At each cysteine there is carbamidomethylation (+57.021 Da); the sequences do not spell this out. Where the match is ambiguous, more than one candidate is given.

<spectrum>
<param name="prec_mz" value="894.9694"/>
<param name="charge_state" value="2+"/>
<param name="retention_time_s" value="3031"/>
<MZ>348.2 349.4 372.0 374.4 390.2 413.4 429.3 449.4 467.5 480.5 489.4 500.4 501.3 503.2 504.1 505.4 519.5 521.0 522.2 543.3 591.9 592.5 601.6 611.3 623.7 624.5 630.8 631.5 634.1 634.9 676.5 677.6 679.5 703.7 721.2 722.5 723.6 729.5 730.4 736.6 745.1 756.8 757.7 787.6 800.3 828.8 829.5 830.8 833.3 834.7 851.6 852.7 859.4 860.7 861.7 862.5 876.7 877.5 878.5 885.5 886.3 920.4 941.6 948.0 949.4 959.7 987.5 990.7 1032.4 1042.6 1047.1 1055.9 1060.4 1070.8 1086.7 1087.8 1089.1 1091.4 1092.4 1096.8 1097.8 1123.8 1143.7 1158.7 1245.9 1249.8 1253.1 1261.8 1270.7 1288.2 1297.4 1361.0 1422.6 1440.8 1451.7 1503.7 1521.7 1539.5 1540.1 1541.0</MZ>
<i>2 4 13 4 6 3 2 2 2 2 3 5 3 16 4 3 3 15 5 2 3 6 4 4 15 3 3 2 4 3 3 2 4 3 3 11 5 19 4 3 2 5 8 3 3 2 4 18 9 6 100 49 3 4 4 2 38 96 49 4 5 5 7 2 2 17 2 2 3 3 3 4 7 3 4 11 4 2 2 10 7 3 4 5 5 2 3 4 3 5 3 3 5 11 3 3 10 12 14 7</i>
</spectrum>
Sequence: LEGEDSAQETPIGLVPK(+6)
Estimated probability: 99%
Lower-ranked matches: n/a
Modified residues: a heavy SILAC label on K17; Chemical formula: C71[13C]6H127N19O29; Share of listed intensity explained: 19%; Bond coverage: 9 of 16; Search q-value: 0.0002; Organism: Mus musculus; Observed mass: 1787.924 Da; Order not shown by the fragments: L1-E4, Q8-E9, P11-I12, G13-L14, P16-K17
Peak annotations: 349.4 is y3 | 429.3 is b4 | 519.5 is y5 | 623.7 is y12²⁺ | 631.5 is b6 | 729.5 is y7 | 730.4 is y7 iso1 | 830.8 is y8 | 959.7 is y9 or b9 | 1042.6 is b10-H2O | 1070.8 is y10-NH3 | 1087.8 is y10 | 1245.9 is y12 | 1270.7 is b12 | 1361.0 is y13 | 1440.8 is b14 | 1521.7 is b15-H2O | 1540.1 is b15 | 1541.0 is b15 iso1

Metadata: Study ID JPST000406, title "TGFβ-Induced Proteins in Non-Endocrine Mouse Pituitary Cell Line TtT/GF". Organism of origin: Mus musculus. Experimental condition: strain: TtT/GF; material: cultured cells; silac mix: vehicle (light) and TGFβ (heavy); fraction: fraction 1. enzyme=trypsin. The mass spectrometer was LTQ Orbitrap. Fragments were measured at unit resolution, so match them within 0.5 m/z.